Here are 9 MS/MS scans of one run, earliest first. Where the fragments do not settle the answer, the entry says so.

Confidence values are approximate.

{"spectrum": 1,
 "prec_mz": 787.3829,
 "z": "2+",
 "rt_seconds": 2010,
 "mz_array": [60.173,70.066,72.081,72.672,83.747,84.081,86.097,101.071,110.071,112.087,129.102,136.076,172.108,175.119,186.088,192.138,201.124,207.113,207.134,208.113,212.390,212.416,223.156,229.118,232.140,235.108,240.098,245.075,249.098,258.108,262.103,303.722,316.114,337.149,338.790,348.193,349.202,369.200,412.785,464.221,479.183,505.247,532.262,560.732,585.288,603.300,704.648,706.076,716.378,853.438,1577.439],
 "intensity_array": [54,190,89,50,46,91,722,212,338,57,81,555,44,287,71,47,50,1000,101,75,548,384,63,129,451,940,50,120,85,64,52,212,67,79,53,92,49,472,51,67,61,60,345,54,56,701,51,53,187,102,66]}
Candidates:
#1 AYLDEQHIAYHGR selected as M+1 | 0.99
Mods: none
Formula: C70H101N21O21
Intensity explained: 69%
Peak labels: 86.097 (Imm-L/I), 101.071 (Imm-Q), 110.071 (Imm-H), 112.087 (Imm-R-NH3), 136.076 (Imm-Y), 175.119 (y1), 201.124 (int. LD-CO), 207.113 (a2), 229.118 (int. LD), 232.140 (y2), 235.108 (b2), 240.098 (int. EQ-H2O), 245.075 (int. DE), 258.108 (int. EQ), 348.193 (b3), 369.200 (y3), 532.262 (y4), 603.300 (y5), 716.378 (y6), 853.438 (y7)

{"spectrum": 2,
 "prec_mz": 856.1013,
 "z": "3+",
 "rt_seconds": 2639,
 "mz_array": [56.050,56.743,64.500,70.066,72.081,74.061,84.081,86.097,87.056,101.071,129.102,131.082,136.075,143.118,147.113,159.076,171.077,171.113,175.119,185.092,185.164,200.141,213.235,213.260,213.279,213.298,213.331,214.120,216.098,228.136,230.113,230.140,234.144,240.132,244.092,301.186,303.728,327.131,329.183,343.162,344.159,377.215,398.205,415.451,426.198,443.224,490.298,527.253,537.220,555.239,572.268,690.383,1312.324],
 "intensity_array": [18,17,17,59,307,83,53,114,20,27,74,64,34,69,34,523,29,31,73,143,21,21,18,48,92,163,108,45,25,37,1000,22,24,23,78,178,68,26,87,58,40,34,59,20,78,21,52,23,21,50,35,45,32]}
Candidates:
#1 TGAVNEVTFRPGDKFEQAEITTR | 0.90
Mods: none
Formula: C111H176N32O38
Intensity explained: 74%
Peak labels: 70.066 (Imm-P), 72.081 (Imm-V), 74.061 (a1), 84.081 (Imm-K-NH3), 86.097 (Imm-L/I), 87.056 (Imm-N), 101.071 (Imm-Q), 131.082 (a2), 143.118 (int. AV-CO), 159.076 (b2), 171.113 (int. AV), 175.119 (y1), 214.120 (int. VN), 216.098 (int. NE-CO), 228.136 (int. GAV), 230.113 (b3), 244.092 (int. NE), 301.186 (a4), 329.183 (b4), 343.162 (int. VNE), 377.215 (y3), 398.205 (int. PGDK), 426.198 (b5-NH3), 443.224 (b5), 490.298 (y4), 555.239 (b6-NH3), 572.268 (b6), 690.383 (y6)

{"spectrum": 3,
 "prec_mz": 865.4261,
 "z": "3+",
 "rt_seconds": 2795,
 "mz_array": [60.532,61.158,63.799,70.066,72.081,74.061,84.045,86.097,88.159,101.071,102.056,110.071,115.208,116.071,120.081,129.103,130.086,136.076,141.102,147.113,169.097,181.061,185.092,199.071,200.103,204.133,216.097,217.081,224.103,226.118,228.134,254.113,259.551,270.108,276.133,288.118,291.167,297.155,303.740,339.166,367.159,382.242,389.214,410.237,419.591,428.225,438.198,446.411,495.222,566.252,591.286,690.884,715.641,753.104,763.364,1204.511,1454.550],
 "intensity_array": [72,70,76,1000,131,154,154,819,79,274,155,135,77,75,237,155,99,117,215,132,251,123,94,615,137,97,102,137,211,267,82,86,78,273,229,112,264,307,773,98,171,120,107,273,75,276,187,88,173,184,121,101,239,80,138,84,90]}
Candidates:
#1 ESAPAGALFQAQTNETTITAYHSGK selected as M+1 | 0.90
Mods: none
Formula: C112H173N31O40
Intensity explained: 73%
Peak labels: 70.066 (Imm-P), 74.061 (y1++), 84.045 (Imm-E-H2O), 86.097 (Imm-L/I), 101.071 (Imm-Q), 102.056 (a1), 110.071 (Imm-H), 120.081 (Imm-F), 129.103 (y1-H2O), 130.086 (y1-NH3), 136.076 (Imm-Y), 141.102 (int. AP-CO), 147.113 (y1), 169.097 (int. AP), 199.071 (b2-H2O), 200.103 (int. QA), 204.133 (y2), 216.097 (int. TN), 217.081 (b2), 226.118 (int. PAG), 270.108 (b3-H2O), 276.133 (int. FQ), 288.118 (b3), 291.167 (y3), 297.155 (int. APAG), 367.159 (b4-H2O), 389.214 (int. LFQ), 410.237 (int. PAGAL), 428.225 (y4), 438.198 (b5-H2O), 495.222 (b6-H2O), 566.252 (b7-H2O), 591.286 (y5), 763.364 (y7)

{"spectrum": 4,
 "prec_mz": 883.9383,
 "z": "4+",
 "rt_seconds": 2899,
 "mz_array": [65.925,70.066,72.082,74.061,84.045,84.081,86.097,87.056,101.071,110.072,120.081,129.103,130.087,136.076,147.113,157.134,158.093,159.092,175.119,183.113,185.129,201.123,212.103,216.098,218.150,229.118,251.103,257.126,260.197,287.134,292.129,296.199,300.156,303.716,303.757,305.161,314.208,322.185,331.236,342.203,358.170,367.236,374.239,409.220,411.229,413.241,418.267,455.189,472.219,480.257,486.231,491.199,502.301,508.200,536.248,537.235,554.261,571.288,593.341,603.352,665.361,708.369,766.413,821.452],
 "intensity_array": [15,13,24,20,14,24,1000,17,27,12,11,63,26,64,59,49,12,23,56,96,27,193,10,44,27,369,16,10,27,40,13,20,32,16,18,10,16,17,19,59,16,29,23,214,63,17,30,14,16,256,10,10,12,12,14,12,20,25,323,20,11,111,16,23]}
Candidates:
#1 VEITPLSDDHPIKVNLDGEYGGDAPM[+15.9949]TFENLK selected as M+2 | 0.55
Peak labels: 70.066 (Imm-P), 72.082 (Imm-V), 74.061 (y1++), 84.045 (Imm-E-H2O), 84.081 (Imm-K-NH3), 86.097 (Imm-L/I), 87.056 (Imm-N), 110.072 (Imm-H), 120.081 (Imm-F), 129.103 (y1-H2O), 130.087 (y1-NH3), 136.076 (Imm-Y), 147.113 (y1), 201.123 (a2), 229.118 (b2), 260.197 (y2), 314.208 (a3), 342.203 (b3), 374.239 (y3)

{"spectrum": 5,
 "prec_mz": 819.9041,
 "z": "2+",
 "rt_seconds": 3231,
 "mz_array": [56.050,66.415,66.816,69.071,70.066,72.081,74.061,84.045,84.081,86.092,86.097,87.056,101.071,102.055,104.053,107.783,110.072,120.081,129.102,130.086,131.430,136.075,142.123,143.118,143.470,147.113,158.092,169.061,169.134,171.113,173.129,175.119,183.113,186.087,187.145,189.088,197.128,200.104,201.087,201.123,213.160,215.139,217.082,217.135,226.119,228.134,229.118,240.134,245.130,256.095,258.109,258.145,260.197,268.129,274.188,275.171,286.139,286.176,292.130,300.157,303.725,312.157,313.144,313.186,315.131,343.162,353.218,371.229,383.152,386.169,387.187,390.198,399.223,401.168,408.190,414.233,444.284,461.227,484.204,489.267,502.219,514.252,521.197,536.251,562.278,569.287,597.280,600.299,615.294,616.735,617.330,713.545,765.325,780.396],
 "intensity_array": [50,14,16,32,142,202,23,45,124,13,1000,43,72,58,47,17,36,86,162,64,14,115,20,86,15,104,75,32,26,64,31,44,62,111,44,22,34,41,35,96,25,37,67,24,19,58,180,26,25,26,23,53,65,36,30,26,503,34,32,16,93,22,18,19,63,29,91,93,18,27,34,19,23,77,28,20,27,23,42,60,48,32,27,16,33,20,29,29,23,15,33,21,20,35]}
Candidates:
#1 IN[+0.9840]GLDTPFYQNDIK | 0.98
Mods: deamidation on N2
Formula: C74H111N17O25
Intensity explained: 66%
Peak labels: 70.066 (Imm-P), 74.061 (Imm-T), 84.045 (Imm-Q-NH3), 84.081 (Imm-K-NH3), 86.097 (Imm-L/I), 87.056 (Imm-N), 101.071 (Imm-Q), 120.081 (Imm-F), 129.102 (y1-H2O), 130.086 (y1-NH3), 136.075 (Imm-Y), 143.118 (int. GL-CO), 147.113 (y1), 171.113 (int. GL), 189.088 (int. DT-CO), 201.123 (a2), 217.082 (int. DT), 217.135 (int. PF-CO), 229.118 (b2), 245.130 (int. PF), 258.145 (a3), 260.197 (y2), 268.129 (b3-H2O), 286.139 (b3), 292.130 (int. YQ), 343.162 (int. NDI), 371.229 (a4), 387.187 (int. GLDT), 399.223 (b4), 401.168 (int. N[+0.9840]GLD), 408.190 (int. PFY), 489.267 (y4), 514.252 (b5), 521.197 (int. YQND), 536.251 (int. PFYQ), 597.280 (b6-H2O), 600.299 (y5-NH3), 615.294 (b6), 617.330 (y5), 765.325 (int. PFYQND), 780.396 (y6)

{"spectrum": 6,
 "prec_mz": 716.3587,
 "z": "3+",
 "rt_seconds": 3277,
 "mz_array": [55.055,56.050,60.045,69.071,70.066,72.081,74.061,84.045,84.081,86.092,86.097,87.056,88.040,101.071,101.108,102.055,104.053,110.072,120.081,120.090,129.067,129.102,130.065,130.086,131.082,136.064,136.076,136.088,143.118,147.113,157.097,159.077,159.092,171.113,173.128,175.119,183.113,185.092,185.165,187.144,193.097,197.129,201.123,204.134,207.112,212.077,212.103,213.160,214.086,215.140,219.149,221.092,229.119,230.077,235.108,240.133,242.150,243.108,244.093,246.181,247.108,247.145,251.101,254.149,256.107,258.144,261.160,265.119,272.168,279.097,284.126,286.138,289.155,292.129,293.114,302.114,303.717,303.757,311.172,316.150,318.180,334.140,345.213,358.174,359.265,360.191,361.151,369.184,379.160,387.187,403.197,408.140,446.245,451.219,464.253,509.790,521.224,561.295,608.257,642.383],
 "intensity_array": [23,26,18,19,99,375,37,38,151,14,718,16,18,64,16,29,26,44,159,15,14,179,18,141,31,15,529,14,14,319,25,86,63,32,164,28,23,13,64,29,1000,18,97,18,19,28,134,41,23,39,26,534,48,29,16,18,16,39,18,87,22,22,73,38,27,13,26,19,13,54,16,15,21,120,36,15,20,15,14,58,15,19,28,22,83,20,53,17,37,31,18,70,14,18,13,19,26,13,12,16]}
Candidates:
#1 GYASLDYEIDGYRPADLVK selected as M+2 | 0.60
Peak labels: 60.045 (Imm-S), 70.066 (Imm-P), 72.081 (Imm-V), 74.061 (y1++), 84.045 (Imm-E-H2O), 84.081 (Imm-K-NH3), 86.097 (Imm-L/I), 88.040 (Imm-D), 101.108 (Imm-K), 102.055 (Imm-E), 129.102 (y1-H2O), 130.086 (y1-NH3), 131.082 (int. AS-CO), 136.076 (Imm-Y), 147.113 (y1), 159.077 (int. AS), 173.128 (int. SL-CO), 183.113 (int. SL-H2O), 185.165 (int. LV-CO), 193.097 (a2), 201.123 (int. SL), 207.112 (int. YA-CO), 213.160 (int. LV), 221.092 (b2), 229.119 (int. LD), 235.108 (int. YA), 246.181 (y2), 251.101 (int. DY-CO), 265.119 (int. YE-CO), 279.097 (int. DY), 284.126 (int. PAD), 286.138 (int. IDG), 292.129 (b3), 293.114 (int. YE), 316.150 (int. SLD), 359.265 (y3), 361.151 (b4-H2O), 379.160 (b4), 387.187 (int. ASLD), 408.140 (int. DYE), 509.790 (y9++), 521.224 (int. LDYE), 642.383 (y6)

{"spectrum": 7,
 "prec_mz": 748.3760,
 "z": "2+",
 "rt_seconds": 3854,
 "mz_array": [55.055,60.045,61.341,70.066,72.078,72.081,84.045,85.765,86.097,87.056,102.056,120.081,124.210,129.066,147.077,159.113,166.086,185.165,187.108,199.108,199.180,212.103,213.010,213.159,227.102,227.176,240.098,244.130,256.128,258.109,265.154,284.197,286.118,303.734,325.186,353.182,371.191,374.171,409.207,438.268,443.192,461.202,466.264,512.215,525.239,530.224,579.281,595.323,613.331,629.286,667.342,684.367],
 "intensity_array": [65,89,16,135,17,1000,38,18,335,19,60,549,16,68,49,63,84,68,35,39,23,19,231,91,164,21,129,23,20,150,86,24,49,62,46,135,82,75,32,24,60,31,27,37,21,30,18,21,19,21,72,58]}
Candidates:
#1 VLANNTAPEFSSVF | 0.75
Peak labels: 60.045 (Imm-S), 70.066 (Imm-P), 72.081 (Imm-V), 84.045 (Imm-E-H2O), 86.097 (Imm-L/I), 87.056 (Imm-N), 102.056 (Imm-E), 120.081 (Imm-F), 159.113 (int. SV-CO), 166.086 (y1), 185.165 (a2), 187.108 (int. SV), 199.108 (int. PE-CO), 213.159 (b2), 227.102 (int. PE), 265.154 (y2), 284.197 (b3), 374.171 (int. PEF), 461.202 (int. PEFS), 595.323 (b6-H2O), 613.331 (b6), 667.342 (b7-NH3), 684.367 (b7)

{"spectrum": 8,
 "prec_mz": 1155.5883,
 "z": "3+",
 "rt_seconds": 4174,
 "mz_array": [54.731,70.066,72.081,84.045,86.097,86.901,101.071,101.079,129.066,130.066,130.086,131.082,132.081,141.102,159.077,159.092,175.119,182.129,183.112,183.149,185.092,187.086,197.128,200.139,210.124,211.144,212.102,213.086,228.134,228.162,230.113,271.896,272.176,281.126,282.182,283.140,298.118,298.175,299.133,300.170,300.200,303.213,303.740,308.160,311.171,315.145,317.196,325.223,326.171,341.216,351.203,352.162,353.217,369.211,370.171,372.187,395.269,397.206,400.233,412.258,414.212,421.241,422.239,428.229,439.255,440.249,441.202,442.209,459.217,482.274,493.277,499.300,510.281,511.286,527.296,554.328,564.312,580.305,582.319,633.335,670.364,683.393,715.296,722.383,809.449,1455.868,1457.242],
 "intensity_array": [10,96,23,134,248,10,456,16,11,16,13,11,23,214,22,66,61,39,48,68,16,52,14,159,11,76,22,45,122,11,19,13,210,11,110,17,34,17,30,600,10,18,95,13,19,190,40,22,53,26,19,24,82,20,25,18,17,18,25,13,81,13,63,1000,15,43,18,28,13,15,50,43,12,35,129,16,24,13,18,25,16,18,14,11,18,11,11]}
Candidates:
#1 IWQVPLAASAASAPDLLTTESMDLGDYETLKR selected as M+2 | 0.35
Peak labels: 70.066 (Imm-P), 72.081 (Imm-V), 84.045 (Imm-E-H2O), 86.097 (Imm-L/I), 101.071 (Imm-Q), 131.082 (int. AS-CO), 159.077 (int. AS), 159.092 (Imm-W), 175.119 (y1), 183.149 (int. PL-CO), 185.092 (int. PD-CO), 197.128 (int. VP), 200.139 (y3-NH3++), 211.144 (int. PL), 212.102 (int. AAS-H2O), 213.086 (int. PD), 228.134 (int. QV), 230.113 (int. AAS), 272.176 (a2), 282.182 (int. PLA), 300.170 (b2), 303.213 (y2), 315.145 (int. WQ), 326.171 (int. PDL), 353.217 (int. PLAA), 397.206 (int. APDL), 400.233 (a3), 414.212 (int. WQV), 428.229 (b3), 439.255 (int. PDLL), 440.249 (int. PLAAS), 499.300 (a4), 511.286 (int. PLAASA), 527.296 (b4), 809.449 (y6)

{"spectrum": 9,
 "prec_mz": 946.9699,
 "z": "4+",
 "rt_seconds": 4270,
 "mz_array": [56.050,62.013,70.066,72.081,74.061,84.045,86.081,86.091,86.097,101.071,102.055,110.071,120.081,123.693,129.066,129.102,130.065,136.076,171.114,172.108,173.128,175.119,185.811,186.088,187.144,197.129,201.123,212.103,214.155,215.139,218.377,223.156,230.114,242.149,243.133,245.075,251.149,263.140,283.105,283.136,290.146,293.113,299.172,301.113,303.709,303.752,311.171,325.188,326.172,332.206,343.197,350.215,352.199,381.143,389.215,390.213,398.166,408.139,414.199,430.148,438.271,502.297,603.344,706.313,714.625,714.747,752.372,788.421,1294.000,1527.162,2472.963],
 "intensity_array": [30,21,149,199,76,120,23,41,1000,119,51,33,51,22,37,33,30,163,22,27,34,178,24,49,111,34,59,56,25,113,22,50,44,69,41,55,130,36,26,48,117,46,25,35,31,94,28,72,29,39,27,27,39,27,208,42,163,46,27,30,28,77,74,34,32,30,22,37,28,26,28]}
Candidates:
#1 IHTVSVDEPGQDLLQTVYEDGQLTIEDGQTIVDR selected as M+1 | 0.60
Peak labels: 70.066 (Imm-P), 72.081 (Imm-V), 74.061 (Imm-T), 84.045 (Imm-E-H2O), 86.097 (Imm-L/I), 101.071 (Imm-Q), 102.055 (Imm-E), 110.071 (Imm-H), 136.076 (Imm-Y), 173.128 (int. TV-CO), 175.119 (y1), 186.088 (int. GQ), 187.144 (int. LT-CO), 197.129 (int. LT-H2O), 201.123 (int. TV), 212.103 (int. QT-H2O), 214.155 (int. LQ-CO), 215.139 (int. LT), 223.156 (a2), 230.114 (int. QT), 242.149 (int. LQ), 243.133 (int. IE), 245.075 (int. DE), 251.149 (b2), 263.140 (int. VY), 290.146 (y2), 293.113 (int. YE), 299.172 (int. GQL), 301.113 (int. GQD), 325.188 (int. LQT-H2O), 343.197 (int. LQT), 352.199 (b3), 389.215 (y3), 398.166 (int. PGQD), 408.139 (int. YED), 414.199 (int. GQDL), 502.297 (y4), 603.344 (y5), 788.421 (y7)

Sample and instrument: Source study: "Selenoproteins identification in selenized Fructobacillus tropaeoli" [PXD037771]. Sample: Fructobacillus tropaeoli. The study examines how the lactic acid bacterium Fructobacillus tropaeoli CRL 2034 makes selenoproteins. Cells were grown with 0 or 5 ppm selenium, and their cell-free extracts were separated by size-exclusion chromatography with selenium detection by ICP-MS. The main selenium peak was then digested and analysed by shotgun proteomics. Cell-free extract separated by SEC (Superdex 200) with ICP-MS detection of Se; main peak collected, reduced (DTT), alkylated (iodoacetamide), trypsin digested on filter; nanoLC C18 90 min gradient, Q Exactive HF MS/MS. Experimental condition: strain: CRL 2034; material: cell-free extract; medium: MRSf; time: 24 h growth; extract: size-exclusion chromatography selenium peak fraction, trypsin digest. Cleavage enzyme: trypsin. The mass spectrometer used was Q Exactive HF, with HCD as the fragmentation method.